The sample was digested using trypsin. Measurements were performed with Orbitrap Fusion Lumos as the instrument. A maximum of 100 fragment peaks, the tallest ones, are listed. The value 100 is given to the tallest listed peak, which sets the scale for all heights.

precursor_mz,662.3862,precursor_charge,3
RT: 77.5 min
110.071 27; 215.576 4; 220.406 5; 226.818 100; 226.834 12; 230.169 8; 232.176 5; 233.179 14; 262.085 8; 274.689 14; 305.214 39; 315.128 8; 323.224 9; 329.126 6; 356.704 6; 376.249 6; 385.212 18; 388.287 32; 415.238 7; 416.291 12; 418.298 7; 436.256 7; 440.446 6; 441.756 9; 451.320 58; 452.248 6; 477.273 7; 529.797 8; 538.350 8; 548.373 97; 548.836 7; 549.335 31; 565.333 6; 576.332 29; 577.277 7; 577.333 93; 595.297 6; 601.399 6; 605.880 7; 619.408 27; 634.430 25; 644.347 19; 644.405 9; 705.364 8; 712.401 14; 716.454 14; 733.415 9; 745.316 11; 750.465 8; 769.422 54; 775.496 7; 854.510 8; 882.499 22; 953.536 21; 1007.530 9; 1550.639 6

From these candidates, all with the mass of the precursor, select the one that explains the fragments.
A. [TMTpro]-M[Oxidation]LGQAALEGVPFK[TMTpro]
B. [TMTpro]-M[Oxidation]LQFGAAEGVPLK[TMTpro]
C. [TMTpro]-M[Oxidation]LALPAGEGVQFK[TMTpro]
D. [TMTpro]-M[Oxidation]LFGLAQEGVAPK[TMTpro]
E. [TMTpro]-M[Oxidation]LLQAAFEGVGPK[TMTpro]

Candidate D. Per candidate, the matched b and y ions number 3 for A, 3 for B, 3 for C, 11 for D and 5 for E.

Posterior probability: 99%
Ions assigned: 274.689 y2++, 305.214 tag ion, 315.128 int QEG, 451.320 y1, 452.248 b1, 548.373 y2, 565.333 b2, 601.399 y3-H2O, 619.408 y3, 712.401 b3, 769.422 b4, 775.496 y5, 854.510 a5, 882.499 b5, 953.536 b6